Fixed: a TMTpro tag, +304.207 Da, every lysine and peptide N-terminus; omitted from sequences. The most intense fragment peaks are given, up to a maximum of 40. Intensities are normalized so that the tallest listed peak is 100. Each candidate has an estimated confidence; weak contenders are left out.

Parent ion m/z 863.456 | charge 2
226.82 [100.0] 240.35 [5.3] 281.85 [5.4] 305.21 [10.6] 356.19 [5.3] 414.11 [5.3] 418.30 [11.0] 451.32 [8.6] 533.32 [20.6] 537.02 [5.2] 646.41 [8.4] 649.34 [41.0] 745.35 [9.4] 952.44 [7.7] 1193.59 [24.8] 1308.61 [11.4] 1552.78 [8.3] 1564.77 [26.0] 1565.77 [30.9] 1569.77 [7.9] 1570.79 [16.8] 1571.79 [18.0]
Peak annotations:
mz,ion
649.34,y5+
952.44,y8+
1193.59,y10+
1308.61,y11+
418.30,b1+
533.32,b2+
646.41,b3+
305.21,intact tag
Candidate: LDIQTSDAFQQR, 90%
Bonds covered: 5 of 11
Source protein: Peptidase S74 domain-containing protein (Bd2088, Q6MLC4)
Precursor neutral mass: 1724.897 Da
Residues the ladder does not order: T5-D7, A8-R12

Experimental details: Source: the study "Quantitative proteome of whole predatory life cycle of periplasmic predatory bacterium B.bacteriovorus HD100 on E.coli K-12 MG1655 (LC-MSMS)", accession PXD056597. Sample: Bdellovibrio bacteriovorus HD100. Sample conditions: strain: HD100 and K-12 MG1655; material: cell pellet; genotype: wild type; medium: Ca/HEPES buffer. Protease for the digest: trypsin. The spectra were recorded on Orbitrap Fusion Lumos.